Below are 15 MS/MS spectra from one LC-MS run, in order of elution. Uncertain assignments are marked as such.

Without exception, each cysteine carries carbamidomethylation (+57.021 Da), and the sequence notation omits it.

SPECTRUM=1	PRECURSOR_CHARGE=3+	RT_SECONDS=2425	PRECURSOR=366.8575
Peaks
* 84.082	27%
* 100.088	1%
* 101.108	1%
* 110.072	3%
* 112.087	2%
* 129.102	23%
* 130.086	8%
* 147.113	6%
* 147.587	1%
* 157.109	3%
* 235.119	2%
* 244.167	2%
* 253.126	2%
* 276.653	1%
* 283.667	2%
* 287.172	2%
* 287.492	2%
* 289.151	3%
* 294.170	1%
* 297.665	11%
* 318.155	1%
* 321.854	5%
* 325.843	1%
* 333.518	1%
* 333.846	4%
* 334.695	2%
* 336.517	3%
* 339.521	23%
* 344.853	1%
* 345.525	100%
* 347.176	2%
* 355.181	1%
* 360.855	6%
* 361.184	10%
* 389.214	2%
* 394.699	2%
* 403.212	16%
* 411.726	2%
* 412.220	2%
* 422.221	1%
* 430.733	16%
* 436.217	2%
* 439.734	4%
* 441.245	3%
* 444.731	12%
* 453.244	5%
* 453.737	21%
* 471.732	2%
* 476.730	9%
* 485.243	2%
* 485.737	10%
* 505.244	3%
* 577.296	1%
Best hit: RHSGRPGGM[Oxidation]K
Conf.: confident, 99%
Competing matches: nothing close
Calculated monoisotopic mass: 1097.5512 Da
Ion assignments: 147.11 -> y1; 505.24 -> y5; 253.13 -> y5++; 471.73 -> y9++; 294.17 -> b2; 147.59 -> b2++; 297.67 -> b5++; 403.21 -> b8++; 476.73 -> b9++; 129.10 -> y1-H2O; 130.09 -> y1-NH3; 287.17 -> y3-CH4SO; 441.25 -> y5-CH4SO; 439.73 -> y9-CH4SO++; 577.30 -> b5-NH3; 289.15 -> b5-NH3++; 394.70 -> b8-NH3++; 345.53 -> p-CH4SO+++; 360.86 -> p-H2O+++; 361.18 -> p-NH3+++; 84.08 -> imm K-NH3; 101.11 -> imm K; 110.07 -> imm H; 112.09 -> imm R-NH3

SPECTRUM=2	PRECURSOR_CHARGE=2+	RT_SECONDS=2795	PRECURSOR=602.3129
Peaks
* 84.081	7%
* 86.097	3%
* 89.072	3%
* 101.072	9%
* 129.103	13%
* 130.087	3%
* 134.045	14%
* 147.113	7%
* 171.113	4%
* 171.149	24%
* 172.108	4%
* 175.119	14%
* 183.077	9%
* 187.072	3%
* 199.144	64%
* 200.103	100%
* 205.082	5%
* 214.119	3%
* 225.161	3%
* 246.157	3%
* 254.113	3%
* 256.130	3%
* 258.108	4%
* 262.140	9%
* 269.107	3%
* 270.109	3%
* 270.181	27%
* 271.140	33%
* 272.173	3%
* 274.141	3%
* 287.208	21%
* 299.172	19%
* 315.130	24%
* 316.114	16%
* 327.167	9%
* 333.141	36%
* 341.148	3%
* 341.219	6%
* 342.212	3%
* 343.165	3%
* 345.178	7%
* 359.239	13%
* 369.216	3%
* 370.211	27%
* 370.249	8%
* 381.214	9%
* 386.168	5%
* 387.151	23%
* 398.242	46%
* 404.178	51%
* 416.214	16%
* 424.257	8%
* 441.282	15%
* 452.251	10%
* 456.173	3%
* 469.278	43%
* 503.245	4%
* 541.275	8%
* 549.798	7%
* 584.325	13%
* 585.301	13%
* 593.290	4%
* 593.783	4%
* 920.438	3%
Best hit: unidentified

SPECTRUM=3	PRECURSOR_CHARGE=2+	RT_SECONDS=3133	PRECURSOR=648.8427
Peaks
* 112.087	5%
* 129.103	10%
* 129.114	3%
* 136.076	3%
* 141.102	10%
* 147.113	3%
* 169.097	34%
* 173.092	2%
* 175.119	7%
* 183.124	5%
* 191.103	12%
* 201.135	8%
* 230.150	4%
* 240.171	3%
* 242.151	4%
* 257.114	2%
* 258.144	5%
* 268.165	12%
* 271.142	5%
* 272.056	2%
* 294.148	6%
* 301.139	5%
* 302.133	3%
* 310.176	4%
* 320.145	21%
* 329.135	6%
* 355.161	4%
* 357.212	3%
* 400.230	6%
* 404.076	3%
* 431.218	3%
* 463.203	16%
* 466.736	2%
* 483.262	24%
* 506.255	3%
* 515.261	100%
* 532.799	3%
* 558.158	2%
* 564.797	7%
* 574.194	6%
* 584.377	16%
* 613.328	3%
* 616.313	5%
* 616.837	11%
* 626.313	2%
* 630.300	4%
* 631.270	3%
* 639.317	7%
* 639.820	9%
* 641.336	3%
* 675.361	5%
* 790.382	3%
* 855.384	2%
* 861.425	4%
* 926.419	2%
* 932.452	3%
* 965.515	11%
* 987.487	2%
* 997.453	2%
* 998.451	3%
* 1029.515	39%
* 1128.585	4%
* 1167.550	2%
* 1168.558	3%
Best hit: APVPAADM[Oxidation]KPGAR
Conf.: confident, 99%
Competing matches: nothing close
Calculated monoisotopic mass: 1295.6656 Da
Ion assignments: 175.12 -> y1; 400.23 -> y4; 675.36 -> y6; 790.38 -> y7; 861.43 -> y8; 431.22 -> y8++; 466.74 -> y9++; 1029.52 -> y10; 515.26 -> y10++; 1128.59 -> y11; 564.80 -> y11++; 613.33 -> y12++; 169.10 -> b2; 268.17 -> b3; 965.52 -> y10-CH4SO; 483.26 -> y10-CH4SO++; 506.26 -> y10-H2O++; 532.80 -> y11-CH4SO++; 141.10 -> a2; 240.17 -> a3; 616.84 -> p-CH4SO++; 355.16 -> int(PAAD); 112.09 -> imm R-NH3; 129.11 -> imm R

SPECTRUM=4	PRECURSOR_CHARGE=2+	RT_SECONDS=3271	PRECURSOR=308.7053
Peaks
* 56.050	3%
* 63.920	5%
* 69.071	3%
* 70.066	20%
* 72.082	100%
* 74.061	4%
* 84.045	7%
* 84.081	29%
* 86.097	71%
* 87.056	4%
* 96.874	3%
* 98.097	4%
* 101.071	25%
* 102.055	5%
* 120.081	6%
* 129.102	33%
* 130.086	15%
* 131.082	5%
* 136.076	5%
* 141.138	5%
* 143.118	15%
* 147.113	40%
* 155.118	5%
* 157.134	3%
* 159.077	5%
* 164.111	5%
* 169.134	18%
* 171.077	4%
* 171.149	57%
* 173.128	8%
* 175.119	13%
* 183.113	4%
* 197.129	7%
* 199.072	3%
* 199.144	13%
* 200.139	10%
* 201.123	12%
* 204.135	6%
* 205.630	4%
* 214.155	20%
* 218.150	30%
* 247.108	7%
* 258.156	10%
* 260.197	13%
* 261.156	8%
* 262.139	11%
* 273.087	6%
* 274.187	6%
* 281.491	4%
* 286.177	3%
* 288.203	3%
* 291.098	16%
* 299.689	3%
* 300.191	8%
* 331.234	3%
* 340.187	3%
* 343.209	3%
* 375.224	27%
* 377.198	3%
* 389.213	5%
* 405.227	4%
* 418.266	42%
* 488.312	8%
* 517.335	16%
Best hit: not identified

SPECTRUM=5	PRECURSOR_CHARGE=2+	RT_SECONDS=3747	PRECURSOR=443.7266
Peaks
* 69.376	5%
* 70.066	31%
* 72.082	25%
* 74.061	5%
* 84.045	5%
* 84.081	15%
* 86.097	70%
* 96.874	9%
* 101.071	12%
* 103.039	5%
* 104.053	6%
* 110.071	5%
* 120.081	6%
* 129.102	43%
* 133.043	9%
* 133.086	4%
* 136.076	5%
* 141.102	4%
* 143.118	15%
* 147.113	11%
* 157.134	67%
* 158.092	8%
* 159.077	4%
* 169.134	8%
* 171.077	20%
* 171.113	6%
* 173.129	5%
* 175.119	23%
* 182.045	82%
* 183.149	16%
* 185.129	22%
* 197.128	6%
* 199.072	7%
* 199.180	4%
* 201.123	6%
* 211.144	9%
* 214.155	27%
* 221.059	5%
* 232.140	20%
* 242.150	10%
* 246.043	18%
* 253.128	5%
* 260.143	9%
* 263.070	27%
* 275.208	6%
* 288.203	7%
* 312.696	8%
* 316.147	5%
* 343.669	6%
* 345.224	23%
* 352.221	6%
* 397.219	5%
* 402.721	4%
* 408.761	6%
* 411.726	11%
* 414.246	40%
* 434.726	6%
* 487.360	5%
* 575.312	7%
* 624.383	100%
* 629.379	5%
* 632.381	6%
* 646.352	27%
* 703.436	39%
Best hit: DM[Oxidation]PLPAAR
Conf.: doubtful, 30%
Competing matches: nothing close
Ion assignments: 175.12 -> y1; 414.25 -> y4; 624.38 -> y6; 312.70 -> y6++; 263.07 -> b2; 158.09 -> y1-NH3; 397.22 -> y4-NH3; 199.07 -> b2-CH4SO; 411.73 -> p-CH4SO++; 70.07 -> imm P; 86.10 -> imm L/I; 104.05 -> imm M

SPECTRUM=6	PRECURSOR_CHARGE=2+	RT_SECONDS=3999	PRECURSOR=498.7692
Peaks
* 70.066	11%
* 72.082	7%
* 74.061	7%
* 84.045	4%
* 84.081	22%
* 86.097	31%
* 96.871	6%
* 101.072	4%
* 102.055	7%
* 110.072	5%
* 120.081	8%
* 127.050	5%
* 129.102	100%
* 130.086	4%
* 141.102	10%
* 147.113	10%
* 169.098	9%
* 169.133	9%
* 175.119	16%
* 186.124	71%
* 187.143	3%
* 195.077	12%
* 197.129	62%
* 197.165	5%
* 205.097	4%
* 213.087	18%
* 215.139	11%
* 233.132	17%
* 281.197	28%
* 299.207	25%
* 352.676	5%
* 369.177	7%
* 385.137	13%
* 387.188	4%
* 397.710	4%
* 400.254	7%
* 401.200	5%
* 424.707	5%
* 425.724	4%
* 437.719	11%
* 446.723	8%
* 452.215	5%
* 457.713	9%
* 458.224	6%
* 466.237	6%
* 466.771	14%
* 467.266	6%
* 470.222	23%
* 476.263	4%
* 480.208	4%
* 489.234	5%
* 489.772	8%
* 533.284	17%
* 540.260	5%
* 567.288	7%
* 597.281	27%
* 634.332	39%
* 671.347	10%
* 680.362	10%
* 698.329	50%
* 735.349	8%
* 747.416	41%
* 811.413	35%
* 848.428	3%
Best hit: GKLTGFAM[Oxidation]R
Conf.: confident, 99%
Competing matches: nothing close
Calculated monoisotopic mass: 995.5222 Da
Ion assignments: 175.12 -> y1; 540.26 -> y4; 597.28 -> y5; 698.33 -> y6; 811.41 -> y7; 186.12 -> b2; 299.21 -> b3; 400.25 -> b4; 476.26 -> y4-CH4SO; 533.28 -> y5-CH4SO; 634.33 -> y6-CH4SO; 747.42 -> y7-CH4SO; 169.10 -> b2-NH3; 281.20 -> b3-H2O; 466.77 -> p-CH4SO++; 74.06 -> imm T; 84.08 -> imm K-NH3; 86.10 -> imm L/I; 120.08 -> imm F

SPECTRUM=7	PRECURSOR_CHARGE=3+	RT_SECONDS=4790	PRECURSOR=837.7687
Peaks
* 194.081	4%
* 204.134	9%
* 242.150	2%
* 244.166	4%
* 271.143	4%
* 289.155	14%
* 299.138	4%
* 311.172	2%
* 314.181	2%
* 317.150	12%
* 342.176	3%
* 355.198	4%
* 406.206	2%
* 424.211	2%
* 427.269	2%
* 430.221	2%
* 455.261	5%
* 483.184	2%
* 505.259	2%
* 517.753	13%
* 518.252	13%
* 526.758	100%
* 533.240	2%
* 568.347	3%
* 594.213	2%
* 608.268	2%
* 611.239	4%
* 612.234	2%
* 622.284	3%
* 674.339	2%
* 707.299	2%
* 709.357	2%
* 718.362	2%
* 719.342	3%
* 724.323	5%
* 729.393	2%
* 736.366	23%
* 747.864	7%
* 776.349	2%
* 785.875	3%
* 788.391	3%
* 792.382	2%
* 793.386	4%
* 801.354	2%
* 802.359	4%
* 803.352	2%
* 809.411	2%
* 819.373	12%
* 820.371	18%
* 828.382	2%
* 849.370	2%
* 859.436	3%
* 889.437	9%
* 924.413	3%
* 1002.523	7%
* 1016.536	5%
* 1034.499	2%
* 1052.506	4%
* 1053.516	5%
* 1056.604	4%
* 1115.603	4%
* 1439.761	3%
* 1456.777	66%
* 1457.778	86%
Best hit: none found

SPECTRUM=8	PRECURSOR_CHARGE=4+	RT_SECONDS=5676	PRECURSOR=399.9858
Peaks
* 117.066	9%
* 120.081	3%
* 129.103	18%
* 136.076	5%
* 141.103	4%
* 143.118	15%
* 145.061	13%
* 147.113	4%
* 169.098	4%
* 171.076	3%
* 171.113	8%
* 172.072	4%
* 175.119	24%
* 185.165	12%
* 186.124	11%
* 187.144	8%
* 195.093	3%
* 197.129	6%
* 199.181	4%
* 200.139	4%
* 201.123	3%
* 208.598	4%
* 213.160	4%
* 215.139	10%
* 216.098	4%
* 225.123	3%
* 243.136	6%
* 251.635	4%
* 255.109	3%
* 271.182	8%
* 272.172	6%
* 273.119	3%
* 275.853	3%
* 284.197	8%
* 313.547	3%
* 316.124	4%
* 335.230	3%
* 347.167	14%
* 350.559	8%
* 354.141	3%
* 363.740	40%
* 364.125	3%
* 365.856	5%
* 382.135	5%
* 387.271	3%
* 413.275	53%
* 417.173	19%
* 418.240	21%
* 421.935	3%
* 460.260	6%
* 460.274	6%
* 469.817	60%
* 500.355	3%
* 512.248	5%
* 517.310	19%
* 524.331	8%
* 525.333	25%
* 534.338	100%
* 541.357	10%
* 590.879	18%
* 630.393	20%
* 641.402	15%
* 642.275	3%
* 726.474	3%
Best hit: SGGNTLELVGKPIRR
Conf.: confident, 99%
Competing matches: nothing close
Calculated monoisotopic mass: 1595.9107 Da
Ion assignments: 175.12 -> y1; 541.36 -> y4; 271.18 -> y4++; 335.23 -> y5++; 726.47 -> y6; 363.74 -> y6++; 413.28 -> y7++; 275.85 -> y7+++; 469.82 -> y8++; 313.55 -> y8+++; 534.34 -> y9++; 590.88 -> y10++; 641.40 -> y11++; 145.06 -> b2; 316.12 -> b4; 417.17 -> b5; 524.33 -> y4-NH3; 525.33 -> y9-H2O++; 512.25 -> b6-H2O; 642.28 -> b7-NH3; 117.07 -> a2; 172.07 -> int(GN); 185.17 -> int(LV-CO); 186.12 -> int(GK); 187.14 -> int(TL-CO); 197.13 -> int(TL-H2O); 213.16 -> int(LV); 215.14 -> int(TL); 216.10 -> int(NT); 225.12 -> int(LE-H2O); 243.14 -> int(LE); 255.11 -> int(GNT-H2O); 273.12 -> int(GNT)

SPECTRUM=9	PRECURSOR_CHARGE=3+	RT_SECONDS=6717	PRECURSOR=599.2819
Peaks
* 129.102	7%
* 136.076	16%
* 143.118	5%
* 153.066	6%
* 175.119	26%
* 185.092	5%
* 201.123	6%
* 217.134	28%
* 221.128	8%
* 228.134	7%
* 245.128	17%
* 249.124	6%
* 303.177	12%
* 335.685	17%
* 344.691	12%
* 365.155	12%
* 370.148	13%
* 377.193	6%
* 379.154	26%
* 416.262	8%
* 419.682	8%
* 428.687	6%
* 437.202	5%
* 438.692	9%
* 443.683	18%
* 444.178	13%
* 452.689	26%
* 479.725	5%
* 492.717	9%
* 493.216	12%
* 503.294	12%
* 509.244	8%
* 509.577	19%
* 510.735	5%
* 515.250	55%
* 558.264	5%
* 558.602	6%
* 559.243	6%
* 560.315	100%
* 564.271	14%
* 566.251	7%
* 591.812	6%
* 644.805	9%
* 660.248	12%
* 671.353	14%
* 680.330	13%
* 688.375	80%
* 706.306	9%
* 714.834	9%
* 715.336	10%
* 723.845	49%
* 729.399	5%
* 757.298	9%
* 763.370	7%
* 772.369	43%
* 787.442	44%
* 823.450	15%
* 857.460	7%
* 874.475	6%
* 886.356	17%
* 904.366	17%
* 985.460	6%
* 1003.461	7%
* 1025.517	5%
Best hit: unknown

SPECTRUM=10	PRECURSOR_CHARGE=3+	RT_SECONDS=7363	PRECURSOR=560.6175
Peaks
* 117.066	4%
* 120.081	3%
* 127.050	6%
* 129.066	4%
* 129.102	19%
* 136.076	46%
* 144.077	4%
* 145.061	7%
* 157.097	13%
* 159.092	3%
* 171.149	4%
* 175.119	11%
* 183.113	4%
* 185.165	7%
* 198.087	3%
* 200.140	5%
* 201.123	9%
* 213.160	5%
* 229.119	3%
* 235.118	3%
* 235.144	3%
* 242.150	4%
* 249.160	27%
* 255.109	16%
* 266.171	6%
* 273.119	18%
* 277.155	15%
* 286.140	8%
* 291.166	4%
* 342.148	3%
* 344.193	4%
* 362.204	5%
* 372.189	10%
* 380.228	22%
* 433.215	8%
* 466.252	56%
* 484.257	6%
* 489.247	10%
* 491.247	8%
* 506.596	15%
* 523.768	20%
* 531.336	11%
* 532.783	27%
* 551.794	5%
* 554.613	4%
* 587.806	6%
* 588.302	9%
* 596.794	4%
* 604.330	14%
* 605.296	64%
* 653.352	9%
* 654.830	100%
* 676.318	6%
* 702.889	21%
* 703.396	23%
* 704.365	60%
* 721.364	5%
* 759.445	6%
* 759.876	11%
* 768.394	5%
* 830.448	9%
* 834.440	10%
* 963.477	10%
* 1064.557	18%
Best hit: GSQVVYDGDLDSLRR
Conf.: confident, 99%
Competing matches: nothing close
Calculated monoisotopic mass: 1678.8275 Da
Ion assignments: 175.12 -> y1; 531.34 -> y4; 266.17 -> y4++; 759.45 -> y6; 380.23 -> y6++; 466.25 -> y8++; 523.77 -> y9++; 605.30 -> y10++; 654.83 -> y11++; 704.37 -> y12++; 768.39 -> y13++; 145.06 -> b2; 273.12 -> b3; 372.19 -> b4; 759.88 -> y13-NH3++; 127.05 -> b2-H2O; 255.11 -> b3-H2O; 117.07 -> a2; 344.19 -> a4; 554.61 -> p-H2O+++; 183.11 -> int(SL-H2O); 201.12 -> int(SL); 229.12 -> int(DL); 136.08 -> imm Y
Another precursor seems to contribute: GVEMVLEASGK (2+, m/z 560.29): 157.10 -> b2; 286.14 -> b3; 291.17 -> y3; 362.20 -> y4; 491.25 -> y5; 604.33 -> y6; 703.40 -> y7; 834.44 -> y8; 963.48 -> y9

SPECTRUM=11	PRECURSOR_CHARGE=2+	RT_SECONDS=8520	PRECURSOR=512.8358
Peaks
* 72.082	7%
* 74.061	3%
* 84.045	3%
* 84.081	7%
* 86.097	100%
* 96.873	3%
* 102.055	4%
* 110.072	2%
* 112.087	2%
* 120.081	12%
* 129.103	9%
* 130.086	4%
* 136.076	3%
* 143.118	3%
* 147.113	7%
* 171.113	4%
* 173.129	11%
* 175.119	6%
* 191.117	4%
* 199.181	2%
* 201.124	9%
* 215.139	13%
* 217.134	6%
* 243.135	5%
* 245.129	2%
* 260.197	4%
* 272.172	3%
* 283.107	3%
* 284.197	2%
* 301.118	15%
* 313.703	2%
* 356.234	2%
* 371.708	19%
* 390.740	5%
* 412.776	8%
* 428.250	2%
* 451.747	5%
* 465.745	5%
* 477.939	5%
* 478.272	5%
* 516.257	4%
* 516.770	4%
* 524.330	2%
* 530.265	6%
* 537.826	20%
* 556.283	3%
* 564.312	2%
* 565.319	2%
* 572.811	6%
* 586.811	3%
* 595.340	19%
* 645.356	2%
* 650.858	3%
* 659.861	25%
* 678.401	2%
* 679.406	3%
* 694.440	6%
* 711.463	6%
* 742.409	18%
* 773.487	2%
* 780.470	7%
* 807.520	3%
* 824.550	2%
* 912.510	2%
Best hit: SLIGLLRPR
Conf.: fairly confident, 95%
Competing matches: nothing close
Calculated monoisotopic mass: 1023.6553 Da
Ion assignments: 175.12 -> y1; 272.17 -> y2; 711.46 -> y6; 356.23 -> y6++; 824.55 -> y7; 412.78 -> y7++; 201.12 -> b2; 524.33 -> y4-NH3; 694.44 -> y6-NH3; 807.52 -> y7-NH3; 173.13 -> a2; 284.20 -> int(LIG); 86.10 -> imm L/I; 112.09 -> imm R-NH3

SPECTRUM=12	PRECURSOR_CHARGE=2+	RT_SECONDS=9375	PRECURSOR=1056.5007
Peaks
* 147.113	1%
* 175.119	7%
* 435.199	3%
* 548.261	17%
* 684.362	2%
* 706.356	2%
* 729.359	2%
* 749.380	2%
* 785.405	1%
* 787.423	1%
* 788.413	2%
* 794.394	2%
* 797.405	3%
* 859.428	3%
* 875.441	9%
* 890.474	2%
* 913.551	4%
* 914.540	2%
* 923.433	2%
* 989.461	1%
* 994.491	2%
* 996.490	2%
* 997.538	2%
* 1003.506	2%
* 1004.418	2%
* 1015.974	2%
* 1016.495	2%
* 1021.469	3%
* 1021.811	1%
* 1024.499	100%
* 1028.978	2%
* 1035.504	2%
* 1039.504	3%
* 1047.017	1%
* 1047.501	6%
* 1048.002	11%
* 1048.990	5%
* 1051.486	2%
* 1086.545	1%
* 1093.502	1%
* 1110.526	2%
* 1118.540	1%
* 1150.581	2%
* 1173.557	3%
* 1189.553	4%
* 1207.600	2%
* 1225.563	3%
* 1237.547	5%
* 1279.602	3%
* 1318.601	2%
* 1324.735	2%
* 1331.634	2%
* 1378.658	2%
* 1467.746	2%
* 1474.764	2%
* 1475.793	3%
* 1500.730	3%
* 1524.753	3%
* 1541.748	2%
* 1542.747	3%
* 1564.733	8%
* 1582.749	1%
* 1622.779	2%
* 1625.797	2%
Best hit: YRDM[Oxidation]LVEAGADVLDNQMR
Conf.: fairly confident, 90%
Competing matches: nothing close
Calculated monoisotopic mass: 2110.9776 Da
Ion assignments: 175.12 -> y1; 548.26 -> y4; 875.44 -> y7; 1118.54 -> y10; 1189.55 -> y11; 1318.60 -> y12; 435.20 -> b3; 794.39 -> b6; 923.43 -> b7; 1051.49 -> b9; 1237.55 -> b11; 1564.73 -> b14; 859.43 -> b7-CH4SO; 1173.56 -> b11-CH4SO; 1500.73 -> b14-CH4SO; 1024.50 -> p-CH4SO++; 1047.50 -> p-H2O++; 1048.00 -> p-H2O++ isotope

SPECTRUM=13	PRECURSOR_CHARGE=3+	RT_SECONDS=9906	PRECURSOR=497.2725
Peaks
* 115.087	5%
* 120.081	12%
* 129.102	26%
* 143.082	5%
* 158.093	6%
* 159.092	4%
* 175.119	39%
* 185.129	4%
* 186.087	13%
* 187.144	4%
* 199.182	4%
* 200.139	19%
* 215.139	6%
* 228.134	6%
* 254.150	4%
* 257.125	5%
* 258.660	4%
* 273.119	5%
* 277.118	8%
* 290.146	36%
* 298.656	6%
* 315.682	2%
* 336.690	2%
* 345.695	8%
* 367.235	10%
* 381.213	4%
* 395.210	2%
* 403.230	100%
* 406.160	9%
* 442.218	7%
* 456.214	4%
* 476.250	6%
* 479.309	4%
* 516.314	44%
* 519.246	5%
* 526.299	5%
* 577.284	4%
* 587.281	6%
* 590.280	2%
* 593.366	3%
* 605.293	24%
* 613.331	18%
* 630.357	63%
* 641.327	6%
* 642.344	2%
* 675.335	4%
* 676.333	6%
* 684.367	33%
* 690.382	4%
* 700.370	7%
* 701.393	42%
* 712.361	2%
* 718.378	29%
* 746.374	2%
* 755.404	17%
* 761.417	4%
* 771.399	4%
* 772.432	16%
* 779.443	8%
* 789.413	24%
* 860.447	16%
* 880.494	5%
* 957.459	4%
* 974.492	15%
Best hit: AKFEELAANLIDR
Conf.: fairly confident, 95%
Competing matches: nothing close
Calculated monoisotopic mass: 1488.7936 Da
Ion assignments: 175.12 -> y1; 290.15 -> y2; 403.23 -> y3; 516.31 -> y4; 258.66 -> y4++; 630.36 -> y5; 315.68 -> y5++; 701.39 -> y6; 772.43 -> y7; 200.14 -> b2; 476.25 -> b4; 605.29 -> b5; 718.38 -> b6; 789.41 -> b7; 395.21 -> b7++; 860.45 -> b8; 974.49 -> b9; 158.09 -> y1-NH3; 273.12 -> y2-NH3; 613.33 -> y5-NH3; 684.37 -> y6-NH3; 755.40 -> y7-NH3; 587.28 -> b5-H2O; 700.37 -> b6-H2O; 771.40 -> b7-H2O; 957.46 -> b9-NH3; 690.38 -> a6; 761.42 -> a7; 115.09 -> int(AA-CO); 143.08 -> int(AA); 185.13 -> int(LA); 186.09 -> int(AN); 228.13 -> int(NL); 257.13 -> int(AAN); 277.12 -> int(FE); 406.16 -> int(FEE); 519.25 -> int(FEEL); 120.08 -> imm F

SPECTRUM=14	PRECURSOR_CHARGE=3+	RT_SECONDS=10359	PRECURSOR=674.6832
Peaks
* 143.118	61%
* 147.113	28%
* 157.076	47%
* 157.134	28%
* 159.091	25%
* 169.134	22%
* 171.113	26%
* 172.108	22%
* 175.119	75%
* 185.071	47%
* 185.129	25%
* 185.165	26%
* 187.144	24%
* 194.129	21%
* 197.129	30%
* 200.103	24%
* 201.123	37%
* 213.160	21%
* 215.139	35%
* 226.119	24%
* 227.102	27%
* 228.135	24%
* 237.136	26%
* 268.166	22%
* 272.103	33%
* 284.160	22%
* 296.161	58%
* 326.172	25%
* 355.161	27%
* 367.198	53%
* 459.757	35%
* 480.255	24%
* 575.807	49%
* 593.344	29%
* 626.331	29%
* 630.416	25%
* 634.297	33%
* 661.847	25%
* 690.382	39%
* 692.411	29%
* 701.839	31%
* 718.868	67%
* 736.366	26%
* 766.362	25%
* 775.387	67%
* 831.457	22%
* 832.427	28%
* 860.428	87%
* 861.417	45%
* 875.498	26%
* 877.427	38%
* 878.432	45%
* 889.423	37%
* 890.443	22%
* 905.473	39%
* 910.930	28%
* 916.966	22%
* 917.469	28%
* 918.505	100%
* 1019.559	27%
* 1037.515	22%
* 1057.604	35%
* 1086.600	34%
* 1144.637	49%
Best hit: none found

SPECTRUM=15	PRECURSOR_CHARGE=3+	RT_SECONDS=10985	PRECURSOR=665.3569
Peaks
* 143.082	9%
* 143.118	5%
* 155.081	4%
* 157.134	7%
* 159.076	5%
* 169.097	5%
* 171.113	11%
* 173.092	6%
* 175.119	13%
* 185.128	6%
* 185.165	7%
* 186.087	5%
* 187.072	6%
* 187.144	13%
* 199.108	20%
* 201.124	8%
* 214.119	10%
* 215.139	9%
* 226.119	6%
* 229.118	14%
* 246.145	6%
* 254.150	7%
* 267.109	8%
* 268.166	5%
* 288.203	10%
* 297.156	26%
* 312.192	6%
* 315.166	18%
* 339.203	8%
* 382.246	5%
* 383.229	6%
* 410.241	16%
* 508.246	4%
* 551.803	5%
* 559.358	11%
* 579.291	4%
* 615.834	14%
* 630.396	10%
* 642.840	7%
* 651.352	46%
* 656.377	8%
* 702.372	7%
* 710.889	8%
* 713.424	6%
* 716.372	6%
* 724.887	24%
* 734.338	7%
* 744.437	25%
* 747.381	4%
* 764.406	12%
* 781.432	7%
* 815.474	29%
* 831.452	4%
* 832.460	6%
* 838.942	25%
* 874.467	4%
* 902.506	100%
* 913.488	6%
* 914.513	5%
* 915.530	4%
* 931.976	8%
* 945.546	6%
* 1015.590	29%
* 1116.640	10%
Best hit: unassigned
Some peaks fit a peptide that may have been co-isolated: AAATISANASAIIR (2+, m/z 665.38): 143.08 -> b2; 175.12 -> y1; 214.12 -> b3; 288.20 -> y2; 315.17 -> b4; 559.36 -> y5; 630.40 -> y6; 744.44 -> y7; 815.47 -> y8; 902.51 -> y9; 1015.59 -> y10; 1116.64 -> y11

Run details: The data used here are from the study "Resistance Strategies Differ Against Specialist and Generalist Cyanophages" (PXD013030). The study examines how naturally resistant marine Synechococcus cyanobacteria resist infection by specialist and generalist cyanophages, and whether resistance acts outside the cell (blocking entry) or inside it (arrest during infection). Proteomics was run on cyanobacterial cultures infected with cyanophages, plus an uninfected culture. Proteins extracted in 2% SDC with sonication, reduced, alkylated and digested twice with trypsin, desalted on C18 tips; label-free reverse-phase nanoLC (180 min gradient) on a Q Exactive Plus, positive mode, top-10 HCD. Conditions of this sample: organism: Synechococcus; treatment: cyanophage infection. The proteins were cleaved with trypsin. Fragmentation = HCD.